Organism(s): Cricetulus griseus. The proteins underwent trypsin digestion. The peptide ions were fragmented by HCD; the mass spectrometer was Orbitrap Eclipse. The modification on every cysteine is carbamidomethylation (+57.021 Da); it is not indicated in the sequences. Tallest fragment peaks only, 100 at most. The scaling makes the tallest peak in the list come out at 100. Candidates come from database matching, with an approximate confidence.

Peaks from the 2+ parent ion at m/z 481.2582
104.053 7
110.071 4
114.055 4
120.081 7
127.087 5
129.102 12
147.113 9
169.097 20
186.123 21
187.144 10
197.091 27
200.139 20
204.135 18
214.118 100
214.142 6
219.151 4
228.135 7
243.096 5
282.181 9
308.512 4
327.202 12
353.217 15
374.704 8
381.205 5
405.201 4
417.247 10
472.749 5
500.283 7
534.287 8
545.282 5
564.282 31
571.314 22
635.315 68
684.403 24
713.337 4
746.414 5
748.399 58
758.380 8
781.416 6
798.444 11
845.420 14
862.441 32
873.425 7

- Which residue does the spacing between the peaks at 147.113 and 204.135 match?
  The match is glycine (G): gap 57.022, residue mass 57.021.

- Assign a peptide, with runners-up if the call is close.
  VNLAM[Oxidation]NVGK (prob. 99%)

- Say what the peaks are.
  b2 = 214.118, y6 = 635.315, y7 = 748.399, y8 = 862.441, y5 = 564.282, b2-NH3 = 197.091, y7-CH4SO = 684.403, a2 = 186.123, int. NL-CO = 200.139, y2 = 204.135, y8-NH3 = 845.420, b3 = 327.202, y1-H2O = 129.102, y8-CH4SO = 798.444, y4 = 417.247, y1 = 147.113, b7 = 758.380, y7^2 = 374.704, int. NL = 228.135, M immonium = 104.053, y5-CH4SO = 500.283, parent-NH3^2 = 472.749, b5 = 545.282